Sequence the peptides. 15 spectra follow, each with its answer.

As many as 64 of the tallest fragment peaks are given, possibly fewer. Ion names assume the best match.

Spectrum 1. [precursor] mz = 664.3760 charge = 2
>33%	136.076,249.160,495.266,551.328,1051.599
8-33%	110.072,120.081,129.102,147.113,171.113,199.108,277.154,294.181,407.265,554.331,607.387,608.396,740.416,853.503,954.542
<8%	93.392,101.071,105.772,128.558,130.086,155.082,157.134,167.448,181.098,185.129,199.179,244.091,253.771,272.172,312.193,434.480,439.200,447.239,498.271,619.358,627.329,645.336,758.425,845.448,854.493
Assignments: y1 +K (147.113) | y2 +F (294.181) | y3 +L (407.265) | y4 +F (554.331) | y5 +W (740.416) | y6 +L (853.503) | y7 +T (954.542) | y8 +P (1051.599) | b2 +IY (277.154) | y1-H2O (129.102) | y1-NH3 (130.086) | a2 (249.160) | internal-PT-CO (171.113) | internal-PT-H2O (181.098) | internal-PT (199.108) | internal-PTL (312.193) | internal-LWF (447.239) | internal-PTLW (498.271) | internal-PTLWF (645.336) | internal-PTLWFL (758.425) | F immonium (120.081) | Y immonium (136.076)
Potential peptides: {"IYPTLWFLFK": "99%"}
PTMs: none
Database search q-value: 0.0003
Protein: glucose-6-phosphate dehydrogenase (NADP(+)) (NEMVEDRAFT_v1g140661, A7T0Q4)
Taxon: Nematostella vectensis
Measured neutral mass: 1326.737 Da

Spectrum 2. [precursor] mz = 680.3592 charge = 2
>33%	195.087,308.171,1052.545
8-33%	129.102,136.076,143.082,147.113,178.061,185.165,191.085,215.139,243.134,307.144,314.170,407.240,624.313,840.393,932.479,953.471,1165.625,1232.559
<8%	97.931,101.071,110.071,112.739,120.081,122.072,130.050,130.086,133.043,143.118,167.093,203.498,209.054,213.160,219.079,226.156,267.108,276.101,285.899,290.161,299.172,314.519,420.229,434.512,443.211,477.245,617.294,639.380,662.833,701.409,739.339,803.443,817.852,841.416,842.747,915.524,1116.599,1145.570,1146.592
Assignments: y1 +K (147.113) | y2 +C(+57.02) (307.144) | y3 +L (420.229) | y4 +G (477.245) | y5 +F (624.313) | y6 +D (739.339) | y7 +T (840.393) | y8 +L (953.471) | y9 +V (1052.545) | y10 +I (1165.625) | b2 +GH (195.087) | b3 +I (308.171) | b4 +V (407.240) | y1-H2O (129.102) | y1-NH3 (130.086) | b3-H2O (290.161) | a2 (167.093) | internal-IV-CO (185.165) | internal-IV (213.160) | internal-LT (215.139) | H immonium (110.071) | F immonium (120.081) | C(cam) immonium (133.043)
Potential peptides: {"GHIVLTDFGLC(+57.02)K": "99%"}
PTMs: carbamidomethylation on C11
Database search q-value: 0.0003
Protein: Uncharacterized protein (NEMVEDRAFT_v1g115630, A7SEW2)
Taxon: Nematostella vectensis
Measured neutral mass: 1358.704 Da

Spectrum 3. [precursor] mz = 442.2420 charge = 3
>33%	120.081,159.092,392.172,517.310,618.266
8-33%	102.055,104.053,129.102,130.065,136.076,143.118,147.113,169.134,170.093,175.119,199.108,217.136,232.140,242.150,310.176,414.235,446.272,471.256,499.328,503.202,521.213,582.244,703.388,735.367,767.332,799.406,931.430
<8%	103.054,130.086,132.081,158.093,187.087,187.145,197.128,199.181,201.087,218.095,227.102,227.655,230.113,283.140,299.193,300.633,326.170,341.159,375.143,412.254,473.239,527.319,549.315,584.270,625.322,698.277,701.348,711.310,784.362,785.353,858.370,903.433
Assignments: y1 +K (147.113) | y2 +Y (310.176) | y3 +Y (473.239) | y5 +VE (701.348) | b4 (414.235) | b5 +L (527.319) | y1-H2O (129.102) | y1-NH3 (130.086) | y4-H2O (584.270) | b3-H2O (283.140) | b4-NH3^2 (199.108) | a5 (499.328) | E immonium (102.055) | Y immonium (136.076)
Potential peptides: {"GKDLLPVEYYK": "90%"}
PTMs: none
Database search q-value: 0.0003
Protein: gamma-glutamylcyclotransferase (NEMVEDRAFT_v1g200847, A7RR27)
Taxon: Nematostella vectensis
Measured neutral mass: 1323.704 Da

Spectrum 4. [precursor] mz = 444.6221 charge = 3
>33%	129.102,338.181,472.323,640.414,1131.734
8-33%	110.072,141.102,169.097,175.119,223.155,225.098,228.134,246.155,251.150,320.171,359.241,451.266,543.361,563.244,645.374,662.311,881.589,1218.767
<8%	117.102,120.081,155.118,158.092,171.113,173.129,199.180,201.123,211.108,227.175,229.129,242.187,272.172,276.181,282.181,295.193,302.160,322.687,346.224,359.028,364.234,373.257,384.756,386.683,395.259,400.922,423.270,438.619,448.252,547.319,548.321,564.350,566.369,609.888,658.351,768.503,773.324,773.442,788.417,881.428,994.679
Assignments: y1 +R (175.119) | y2 +A (246.155) | y3 +I (359.241) | y4 +I (472.323) | y5 +A (543.361) | y6 +P (640.414) | y7 +K (768.503) | y7^2 (384.756) | y8 +L (881.589) | y9 +I (994.679) | y10 +H (1131.734) | y10^2 (566.369) | y11 +S (1218.767) | y11^2 (609.888) | b2 +LS (201.123) | b3 +H (338.181) | b4 +I (451.266) | b5 +L (564.350) | y1-NH3 (158.092) | y2-NH3 (229.129) | b3-H2O (320.171) | a2 (173.129) | a4 (423.270) | parent-H2O^3 (438.619) | internal-PA-CO (141.102) | internal-PA (169.097) | internal-IL-CO (199.180) | internal-HI-CO (223.155) | internal-SH (225.098) | internal-IL (227.175) | internal-LK (242.187) | internal-HI (251.150) | internal-PAI (282.181) | internal-HIL (364.234) | H immonium (110.072)
Potential peptides: {"LSHILKPAIIAR": "99%"}
PTMs: none
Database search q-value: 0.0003
Measured neutral mass: 1330.844 Da

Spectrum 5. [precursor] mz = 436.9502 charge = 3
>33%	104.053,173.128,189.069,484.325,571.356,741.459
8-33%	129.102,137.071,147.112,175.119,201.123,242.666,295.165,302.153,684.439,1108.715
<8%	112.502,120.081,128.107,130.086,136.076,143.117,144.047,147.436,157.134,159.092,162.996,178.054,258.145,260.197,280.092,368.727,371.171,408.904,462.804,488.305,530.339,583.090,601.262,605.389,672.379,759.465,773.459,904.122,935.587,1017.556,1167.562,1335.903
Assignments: y1 +K (147.112) | y2 +L (260.197) | y8^2 (462.804) | y10 +AL (1108.715) | y11^2 +T (605.389) | b2 +VT (201.123) | y1-H2O (129.102) | y1-NH3 (130.086) | a2 (173.128)
Potential peptides: {"VTALGRPQLLLK": "90%"}
PTMs: none
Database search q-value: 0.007
Protein: Proline dehydrogenase (NEMVEDRAFT_v1g115782, A7SEU7)
Taxon: Nematostella vectensis
Measured neutral mass: 1307.829 Da

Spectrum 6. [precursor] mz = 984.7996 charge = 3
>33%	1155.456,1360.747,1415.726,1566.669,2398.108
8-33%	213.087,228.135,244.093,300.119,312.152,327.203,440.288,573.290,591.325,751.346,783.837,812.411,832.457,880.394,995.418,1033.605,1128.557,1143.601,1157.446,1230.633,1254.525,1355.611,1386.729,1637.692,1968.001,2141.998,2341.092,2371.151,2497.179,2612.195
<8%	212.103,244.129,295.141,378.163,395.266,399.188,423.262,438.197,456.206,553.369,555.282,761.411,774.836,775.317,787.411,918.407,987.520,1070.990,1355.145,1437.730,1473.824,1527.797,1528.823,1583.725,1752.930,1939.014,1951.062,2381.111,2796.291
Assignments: y5 (591.325) | y6 +C(+57.02) (751.346) | y7 +E (880.394) | y8 +D (995.418) | y9 +C(+57.02) (1155.456) | y10 +V (1254.525) | y13 +PNT (1566.669) | y13^2 (783.837) | y14 +A (1637.692) | y18^2 (1070.990) | y20 +SL (2341.092) | y21 +G (2398.108) | y22 +V (2497.179) | y23 +D (2612.195) | y24^2 +P (1355.145) | y25 +S (2796.291) | b3 +GVS (244.129) | b5 +PD (456.206) | b6 +V (555.282) | b9 +GSL (812.411) | b14 (1386.729) | y13-H2O^2 (774.836) | y13-NH3^2 (775.317) | y21-NH3 (2381.111) | b5-H2O (438.197) | internal-PN (212.103) | internal-PD (213.087) | internal-SPD (300.119) | internal-VSPD (399.188)
Potential peptides: {"GVSPDVGSLFDKLAPNTVC(+57.02)DEC(+57.02)PTFAR": "99%"}
PTMs: carbamidomethylation on C19 and carbamidomethylation on C22
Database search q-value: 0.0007
Protein: alpha-L-fucosidase (NEMVEDRAFT_v1g203311, A7RWS4)
Taxon: Nematostella vectensis
Measured neutral mass: 2951.377 Da

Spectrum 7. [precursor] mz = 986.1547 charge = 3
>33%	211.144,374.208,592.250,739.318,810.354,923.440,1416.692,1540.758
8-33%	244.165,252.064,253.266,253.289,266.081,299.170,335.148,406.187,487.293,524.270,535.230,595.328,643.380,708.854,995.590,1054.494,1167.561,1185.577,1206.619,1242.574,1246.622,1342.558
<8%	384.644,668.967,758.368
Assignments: y2 +C(+57.02)R (335.148) | y3 +A (406.187) | y4 +E (535.230) | y5 +G (592.250) | y6 +F (739.318) | y7 +A (810.354) | y8 +L (923.440) | y10 +LM (1167.561) | y13 +PLY (1540.758) | b3 +QAV (299.170) | b12 (1416.692) | b5-NH3 (524.270) | internal-LP (211.144) | internal-PLY (374.208) | internal-LPLY (487.293)
Potential peptides: {"QAVLEAFQQC(+57.02)QLPLYLMLAFGEAC(+57.02)R": "90%"}
PTMs: carbamidomethylation on C10 and carbamidomethylation on C24
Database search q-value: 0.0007
Protein: AAA+ ATPase domain-containing protein (NEMVEDRAFT_v1g87696, A7RNA9)
Taxon: Nematostella vectensis
Measured neutral mass: 2955.442 Da

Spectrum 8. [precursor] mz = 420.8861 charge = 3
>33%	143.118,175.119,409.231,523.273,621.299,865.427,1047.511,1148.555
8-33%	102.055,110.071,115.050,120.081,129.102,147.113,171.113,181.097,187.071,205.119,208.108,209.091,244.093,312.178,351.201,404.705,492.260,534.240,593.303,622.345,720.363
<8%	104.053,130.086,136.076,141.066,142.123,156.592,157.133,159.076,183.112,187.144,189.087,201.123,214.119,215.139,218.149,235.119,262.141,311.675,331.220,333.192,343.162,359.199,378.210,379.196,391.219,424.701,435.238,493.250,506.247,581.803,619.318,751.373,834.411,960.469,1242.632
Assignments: y1 +R (175.119) | y2 +H (312.178) | y2^2 (156.592) | y3 +P (409.231) | y3^2 (205.119) | y4 +N (523.273) | y4^2 (262.141) | y5 +V (622.345) | y5^2 (311.675) | y7^2 +GE (404.705) | y8 +G (865.427) | y3-H2O (391.219) | y4-NH3 (506.247) | y8-NH3^2 (424.701) | b2-H2O (208.108) | b2-NH3 (209.091) | b4-H2O (378.210) | b4-NH3 (379.196) | b5-H2O (435.238) | b6-H2O (492.260) | b7-H2O (621.299) | b8-H2O (720.363) | b9-H2O (834.411) | internal-GG (115.050) | internal-GI-CO (143.118) | internal-GE-CO (159.076) | internal-GI (171.113) | internal-GE (187.071) | internal-VN (214.119) | internal-PH (235.119) | internal-GGE (244.093) | internal-EVN (343.162) | E immonium (102.055) | H immonium (110.071)
Potential peptides: {"QPGIGGEVNPHR": "99%"}
PTMs: none
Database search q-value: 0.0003
Protein: Phytanoyl-CoA dioxygenase (NEMVEDRAFT_v1g164778, A7S038)
Taxon: Nematostella vectensis
Measured neutral mass: 1259.636 Da

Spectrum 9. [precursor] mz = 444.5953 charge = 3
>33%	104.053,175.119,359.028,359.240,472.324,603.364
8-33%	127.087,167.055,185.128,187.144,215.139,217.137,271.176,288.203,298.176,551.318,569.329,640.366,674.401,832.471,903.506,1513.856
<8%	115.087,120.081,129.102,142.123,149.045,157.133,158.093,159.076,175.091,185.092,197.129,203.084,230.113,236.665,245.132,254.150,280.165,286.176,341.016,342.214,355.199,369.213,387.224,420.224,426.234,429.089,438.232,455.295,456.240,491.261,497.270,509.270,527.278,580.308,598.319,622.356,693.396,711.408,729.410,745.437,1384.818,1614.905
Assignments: y1 +R (175.119) | y2 +L (288.203) | y3 +A (359.240) | y4 +I (472.324) | y4^2 (236.665) | y5 +M (603.364) | y6 +A (674.401) | y7 +A (745.437) | y8 +S (832.471) | y9 +A (903.506) | b2 +IT (215.139) | b8 (729.410) | y1-NH3 (158.093) | y2-NH3 (271.176) | y3-NH3 (342.214) | y4-NH3 (455.295) | b2-H2O (197.129) | b3-H2O (298.176) | b6-H2O (569.329) | b7-H2O (640.366) | b8-H2O (711.408) | a2 (187.144) | internal-LA-CO (157.133) | internal-AS (159.076) | internal-AM-CO (175.091) | internal-LA (185.128) | internal-AM (203.084) | internal-MI-CO (217.137) | internal-ASA (230.113) | internal-MI (245.132) | internal-TLA (286.176) | internal-TTLA (387.224) | M immonium (104.053)
Potential peptides: {"ITTLASAAMIALR": "99%"}
PTMs: none
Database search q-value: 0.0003
Protein: Uncharacterized protein (NEMVEDRAFT_v1g246312, A7SN52)
Taxon: Nematostella vectensis
Measured neutral mass: 1330.764 Da

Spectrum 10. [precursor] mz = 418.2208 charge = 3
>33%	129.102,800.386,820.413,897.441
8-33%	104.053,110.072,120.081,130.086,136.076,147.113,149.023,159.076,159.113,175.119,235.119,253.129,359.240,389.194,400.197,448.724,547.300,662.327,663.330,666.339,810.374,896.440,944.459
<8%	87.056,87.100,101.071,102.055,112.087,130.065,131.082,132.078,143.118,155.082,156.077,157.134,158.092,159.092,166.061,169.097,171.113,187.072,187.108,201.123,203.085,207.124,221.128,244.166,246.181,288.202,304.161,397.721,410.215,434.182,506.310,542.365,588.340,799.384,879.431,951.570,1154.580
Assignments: y1 +R (175.119) | y4 +LQM (547.300) | y5 +D (662.327) | y6 +H (799.384) | y6^2 (400.197) | y7 +P (896.440) | y7^2 (448.724) | b2 +VS (187.108) | y1-NH3 (158.092) | b2-H2O (169.097) | a2 (159.113) | Q immonium (101.071) | M immonium (104.053) | H immonium (110.072) | R-NH3 immonium (112.087)
Potential peptides: {"VSAVPHDLQMR": "99%"}
PTMs: none
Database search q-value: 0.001
Protein: Malate synthase (NEMVEDRAFT_v1g160432, A7RM90)
Taxon: Nematostella vectensis
Measured neutral mass: 1251.641 Da

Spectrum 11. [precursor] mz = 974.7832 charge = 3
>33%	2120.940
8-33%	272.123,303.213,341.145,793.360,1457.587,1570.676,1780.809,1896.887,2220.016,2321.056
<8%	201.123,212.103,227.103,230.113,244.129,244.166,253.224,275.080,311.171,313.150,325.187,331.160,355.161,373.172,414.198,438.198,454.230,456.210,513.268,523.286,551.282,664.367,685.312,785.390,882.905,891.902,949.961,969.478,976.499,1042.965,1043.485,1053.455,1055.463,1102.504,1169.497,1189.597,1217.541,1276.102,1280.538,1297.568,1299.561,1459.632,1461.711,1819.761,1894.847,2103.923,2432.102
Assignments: y2 +KR (303.213) | y6 (793.360) | y8 +FD (1055.463) | y9 +N (1169.497) | y10 +Q (1297.568) | y11 +C(+57.02) (1457.587) | y12 +L (1570.676) | y14 +PI (1780.809) | y15 +N (1894.847) | y17 +PE (2120.940) | y18 +V (2220.016) | y19 +T (2321.056) | b3 +DGV (272.123) | b4 +T (373.172) | y10-NH3 (1280.538) | y17-NH3 (2103.923) | y20-NH3 (2432.102) | b4-H2O (355.161) | b5-H2O (456.210) | b7-H2O (685.312) | a3 (244.129) | internal-VT (201.123) | internal-NP (212.103) | internal-PE (227.103) | internal-TQ (230.113) | internal-C(+57.02)N (275.080) | internal-TTQ-H2O (313.150) | internal-NPI (325.187) | internal-TTQ (331.160) | internal-PEN (341.145) | internal-PENP (438.198) | internal-ENPI (454.230) | internal-PENPI (551.282) | internal-PENPIL (664.367)
Potential peptides: {"DGVTTQTVPENPILC(+57.02)QNFDC(+57.02)NTDKR": "99%"}
PTMs: carbamidomethylation on C15 and carbamidomethylation on C20
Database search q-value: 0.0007
Protein: Protein DD3-3 (NEMVEDRAFT_v1g190366, A7SJ97)
Taxon: Nematostella vectensis
Measured neutral mass: 2921.328 Da

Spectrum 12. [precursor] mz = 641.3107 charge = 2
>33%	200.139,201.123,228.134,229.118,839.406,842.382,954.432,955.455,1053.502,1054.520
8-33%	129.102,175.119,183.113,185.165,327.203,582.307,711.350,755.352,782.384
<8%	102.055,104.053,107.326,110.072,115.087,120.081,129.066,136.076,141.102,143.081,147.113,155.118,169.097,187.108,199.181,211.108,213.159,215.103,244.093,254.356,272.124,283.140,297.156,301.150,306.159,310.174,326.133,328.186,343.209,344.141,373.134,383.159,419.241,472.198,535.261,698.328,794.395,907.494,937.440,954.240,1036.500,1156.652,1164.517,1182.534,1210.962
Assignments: y1 +R (175.119) | y2 +M (306.159) | y3 +L (419.241) | y4 +Y (582.307) | y5 +E (711.350) | y6 +A (782.384) | y7 +G (839.406) | y8 +D (954.432) | y9 +V (1053.502) | y10 +E (1182.534) | b2 +VE (229.118) | b3 +V (328.186) | b2-H2O (211.108) | b3-H2O (310.174) | a2 (201.123) | internal-GA (129.066) | internal-VD-CO (187.108) | internal-VD (215.103) | internal-DGA (244.093) | internal-VDG (272.124) | internal-DGAE (373.134) | E immonium (102.055) | M immonium (104.053) | Y immonium (136.076)
Potential peptides: {"VEVDGAEYLMR": "99%"}
PTMs: none
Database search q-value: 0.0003
Protein: Uncharacterized protein (NEMVEDRAFT_v1g236715, A7RX67)
Taxon: Nematostella vectensis
Measured neutral mass: 1280.607 Da

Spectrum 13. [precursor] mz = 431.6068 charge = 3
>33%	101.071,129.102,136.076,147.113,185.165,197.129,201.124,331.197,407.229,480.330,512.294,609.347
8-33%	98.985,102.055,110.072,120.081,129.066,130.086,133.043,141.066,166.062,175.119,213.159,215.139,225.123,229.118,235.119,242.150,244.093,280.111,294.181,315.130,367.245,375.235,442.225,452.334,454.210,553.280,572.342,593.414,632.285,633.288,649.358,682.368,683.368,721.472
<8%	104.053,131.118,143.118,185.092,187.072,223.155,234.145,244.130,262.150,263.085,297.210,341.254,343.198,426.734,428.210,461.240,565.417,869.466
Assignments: y1 +K (147.113) | y2 +S (234.145) | y3 +P (331.197) | y5 +LQ (572.342) | b3 +RPL (367.245) | b4 +I (480.330) | b5 +L (593.414) | b5^2 (297.210) | b6 +Q (721.472) | y1-H2O (129.102) | y1-NH3 (130.086) | y6-NH3 (683.368) | b3-H2O^2 (175.119) | a4 (452.334) | a5 (565.417) | Q immonium (101.071)
Potential peptides: {"RPLILQLQPSK": "99%"}
PTMs: none
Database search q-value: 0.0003
Protein: dynamin GTPase (NEMVEDRAFT_v1g174867, A7SVT4)
Taxon: Nematostella vectensis
Measured neutral mass: 1291.799 Da

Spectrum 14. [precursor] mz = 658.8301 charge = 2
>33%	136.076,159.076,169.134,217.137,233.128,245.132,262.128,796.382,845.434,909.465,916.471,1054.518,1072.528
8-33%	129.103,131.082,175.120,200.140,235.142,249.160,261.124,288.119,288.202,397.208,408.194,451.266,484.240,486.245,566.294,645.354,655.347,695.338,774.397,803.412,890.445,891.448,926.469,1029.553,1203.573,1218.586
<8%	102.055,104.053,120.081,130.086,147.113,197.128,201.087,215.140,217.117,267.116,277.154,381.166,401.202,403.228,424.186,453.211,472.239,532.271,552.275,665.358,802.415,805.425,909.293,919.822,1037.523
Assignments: y1 +R (175.120) | y2 +L (288.202) | y3 +Y (451.266) | y4 +D (566.294) | y5 +E (695.338) | y6 +T (796.382) | y7 +I (909.465) | y8 +Y (1072.528) | y9 +M (1203.573) | b2 +IM (245.132) | b3 +Y (408.194) | y7-H2O (891.448) | y8-H2O (1054.518) | a2 (217.137) | internal-IT-H2O (197.128) | internal-IT (215.140) | internal-YI-CO (249.160) | internal-YI (277.154) | E immonium (102.055) | M immonium (104.053) | Y immonium (136.076)
Potential peptides: {"IMYITEDYLR": "99%"}
PTMs: none
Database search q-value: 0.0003
Measured neutral mass: 1315.646 Da

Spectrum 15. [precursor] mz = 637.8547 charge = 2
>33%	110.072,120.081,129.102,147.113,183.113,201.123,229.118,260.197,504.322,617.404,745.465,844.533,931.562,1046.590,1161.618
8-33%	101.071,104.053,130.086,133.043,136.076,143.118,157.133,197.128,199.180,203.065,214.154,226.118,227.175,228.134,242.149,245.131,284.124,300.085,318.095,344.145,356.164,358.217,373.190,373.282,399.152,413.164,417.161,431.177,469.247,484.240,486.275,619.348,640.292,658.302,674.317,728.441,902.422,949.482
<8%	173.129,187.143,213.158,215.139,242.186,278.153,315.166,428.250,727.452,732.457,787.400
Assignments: y1 +K (147.113) | y2 +L (260.197) | y3 +L (373.282) | y4 +M (504.322) | y5 +L (617.404) | y6 +Q (745.465) | y7 +V (844.533) | y8 +S (931.562) | y9 +D (1046.590) | y10 +D (1161.618) | b2 +ID (229.118) | b3 +D (344.145) | b4 +S (431.177) | b6 +VQ (658.302) | b8 +LM (902.422) | y1-H2O (129.102) | y1-NH3 (130.086) | y2-H2O (242.186) | y6-NH3 (728.441) | b4-H2O (413.164) | b6-H2O (640.292) | a2 (201.123) | internal-LL-CO (199.180) | internal-DS (203.065) | internal-QL-CO (214.154) | internal-LL (227.175) | internal-VQ (228.134) | internal-QL (242.149) | internal-LM (245.131) | internal-DDS-H2O (300.085) | internal-SVQ (315.166) | internal-DDS (318.095) | internal-LML (358.217) | internal-QLM (373.190) | internal-DDSV (417.161) | internal-SVQL (428.250) | internal-QLML (486.275) | Q immonium (101.071) | M immonium (104.053)
Potential peptides: {"IDDSVQLMLLK": "99%"}
PTMs: none
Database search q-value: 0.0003
Protein: phenylalanine--tRNA ligase (NEMVEDRAFT_v1g172762, A7SP79)
Taxon: Nematostella vectensis
Measured neutral mass: 1273.695 Da

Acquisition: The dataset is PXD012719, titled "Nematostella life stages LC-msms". The material is from Nematostella vectensis. Protease used: trypsin. Instrument used: Q Exactive. Note that fragments of known charge are reported as if singly charged.